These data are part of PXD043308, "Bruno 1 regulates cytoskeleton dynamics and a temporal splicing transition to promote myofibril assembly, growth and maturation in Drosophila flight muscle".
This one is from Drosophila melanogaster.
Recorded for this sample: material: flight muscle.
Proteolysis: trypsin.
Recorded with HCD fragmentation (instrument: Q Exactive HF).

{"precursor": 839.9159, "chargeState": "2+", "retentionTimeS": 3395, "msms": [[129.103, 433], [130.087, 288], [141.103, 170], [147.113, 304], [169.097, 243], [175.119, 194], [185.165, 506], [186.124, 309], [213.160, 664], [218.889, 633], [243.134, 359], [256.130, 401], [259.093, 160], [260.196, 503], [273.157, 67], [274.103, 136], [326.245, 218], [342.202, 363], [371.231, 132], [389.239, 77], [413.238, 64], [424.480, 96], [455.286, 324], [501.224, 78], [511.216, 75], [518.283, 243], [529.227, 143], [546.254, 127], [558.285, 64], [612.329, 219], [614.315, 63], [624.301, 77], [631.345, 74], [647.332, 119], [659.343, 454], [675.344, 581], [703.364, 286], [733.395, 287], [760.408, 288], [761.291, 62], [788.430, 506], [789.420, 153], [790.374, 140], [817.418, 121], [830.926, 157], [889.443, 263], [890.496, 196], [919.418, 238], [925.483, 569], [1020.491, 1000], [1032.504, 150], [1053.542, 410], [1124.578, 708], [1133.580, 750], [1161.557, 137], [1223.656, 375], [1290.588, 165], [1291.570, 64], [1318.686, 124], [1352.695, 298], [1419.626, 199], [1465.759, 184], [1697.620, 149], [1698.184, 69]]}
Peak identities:
mz,ion
147.113,y_1+
260.196,y_2+
389.239,y_3+
518.283,y_4+
647.332,y_5+
760.408,y_6+
889.443,y_7+
1020.491,y_8+
1133.580,y_9+
1318.686,y_10+
703.364,y_11++
274.103,b_3+
546.254,b_5+
659.343,b_6+
790.374,b_7+
919.418,b_8+
1032.504,b_9+
1161.557,b_10+
1290.588,b_11+
1419.626,b_12+
129.103,y_1-H2O+
130.087,y_1-NH3+
371.231,y_3-H2O+
558.285,y_9-H2O++
529.227,b_5-NH3+
631.345,a_6+
Proposed sequence: SGESK[Carbamidomethyl]IMELEEELK - 75%
Precursor neutral mass: 1677.817 Da